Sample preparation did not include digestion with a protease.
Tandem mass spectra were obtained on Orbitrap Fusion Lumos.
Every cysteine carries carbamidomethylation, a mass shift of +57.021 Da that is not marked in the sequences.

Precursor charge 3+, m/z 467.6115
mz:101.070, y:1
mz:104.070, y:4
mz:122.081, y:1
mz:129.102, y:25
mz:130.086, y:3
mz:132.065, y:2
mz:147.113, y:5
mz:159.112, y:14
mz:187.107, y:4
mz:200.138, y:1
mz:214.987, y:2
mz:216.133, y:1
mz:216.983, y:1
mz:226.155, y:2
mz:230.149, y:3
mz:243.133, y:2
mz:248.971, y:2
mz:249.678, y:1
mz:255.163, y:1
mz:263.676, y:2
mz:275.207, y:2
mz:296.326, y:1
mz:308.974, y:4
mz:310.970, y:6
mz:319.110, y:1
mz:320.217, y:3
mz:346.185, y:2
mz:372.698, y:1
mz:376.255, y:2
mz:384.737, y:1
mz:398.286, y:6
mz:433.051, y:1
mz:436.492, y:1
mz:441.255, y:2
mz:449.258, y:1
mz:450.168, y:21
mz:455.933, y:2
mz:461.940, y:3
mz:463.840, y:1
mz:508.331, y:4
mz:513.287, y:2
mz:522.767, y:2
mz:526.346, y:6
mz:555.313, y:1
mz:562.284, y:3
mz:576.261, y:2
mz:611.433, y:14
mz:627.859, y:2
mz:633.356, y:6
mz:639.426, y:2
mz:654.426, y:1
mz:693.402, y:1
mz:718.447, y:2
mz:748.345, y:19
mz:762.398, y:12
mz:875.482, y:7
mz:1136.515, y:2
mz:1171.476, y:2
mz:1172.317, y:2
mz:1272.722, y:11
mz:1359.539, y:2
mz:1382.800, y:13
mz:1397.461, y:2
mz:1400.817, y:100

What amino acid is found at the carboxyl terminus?
K (lysine).

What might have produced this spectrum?
RLKQIEEQTKK 99%

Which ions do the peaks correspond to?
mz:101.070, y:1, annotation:Q immonium
mz:104.070, y:4, annotation:n/a
mz:122.081, y:1, annotation:n/a
mz:129.102, y:25, annotation:y1-H2O
mz:130.086, y:3, annotation:y1-NH3
mz:132.065, y:2, annotation:n/a
mz:147.113, y:5, annotation:y1
mz:159.112, y:14, annotation:n/a
mz:187.107, y:4, annotation:n/a
mz:200.138, y:1, annotation:n/a
mz:214.987, y:2, annotation:n/a
mz:216.133, y:1, annotation:n/a
mz:216.983, y:1, annotation:n/a
mz:226.155, y:2, annotation:n/a
mz:230.149, y:3, annotation:n/a
mz:243.133, y:2, annotation:n/a
mz:248.971, y:2, annotation:n/a
mz:249.678, y:1, annotation:n/a
mz:255.163, y:1, annotation:b4-NH3 2+
mz:263.676, y:2, annotation:b4 2+
mz:275.207, y:2, annotation:y2
mz:296.326, y:1, annotation:n/a
mz:308.974, y:4, annotation:n/a
mz:310.970, y:6, annotation:n/a
mz:319.110, y:1, annotation:n/a
mz:320.217, y:3, annotation:b5 2+
mz:346.185, y:2, annotation:n/a
mz:372.698, y:1, annotation:y6-H2O 2+
mz:376.255, y:2, annotation:y3
mz:384.737, y:1, annotation:b6 2+
mz:398.286, y:6, annotation:b3
mz:433.051, y:1, annotation:n/a
mz:436.492, y:1, annotation:n/a
mz:441.255, y:2, annotation:n/a
mz:449.258, y:1, annotation:b7 2+
mz:450.168, y:21, annotation:n/a
mz:455.933, y:2, annotation:n/a
mz:461.940, y:3, annotation:precursor-NH3 3+
mz:463.840, y:1, annotation:n/a
mz:508.331, y:4, annotation:b4-H2O
mz:513.287, y:2, annotation:b8 2+
mz:522.767, y:2, annotation:n/a
mz:526.346, y:6, annotation:b4
mz:555.313, y:1, annotation:n/a
mz:562.284, y:3, annotation:n/a
mz:576.261, y:2, annotation:n/a
mz:611.433, y:14, annotation:a5
mz:627.859, y:2, annotation:b10 2+
mz:633.356, y:6, annotation:y5
mz:639.426, y:2, annotation:b5
mz:654.426, y:1, annotation:n/a
mz:693.402, y:1, annotation:n/a
mz:718.447, y:2, annotation:n/a
mz:748.345, y:19, annotation:n/a
mz:762.398, y:12, annotation:y6
mz:875.482, y:7, annotation:y7
mz:1136.515, y:2, annotation:n/a
mz:1171.476, y:2, annotation:n/a
mz:1172.317, y:2, annotation:n/a
mz:1272.722, y:11, annotation:n/a
mz:1359.539, y:2, annotation:n/a
mz:1382.800, y:13, annotation:n/a
mz:1397.461, y:2, annotation:n/a
mz:1400.817, y:100, annotation:precursor

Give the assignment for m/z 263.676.
The peak at m/z 263.676 comes from b4 2+, that is, the first 4 residues (RLKQ), charge 2+.

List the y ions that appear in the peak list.
y1, y2, y3, y5, y6 and y7.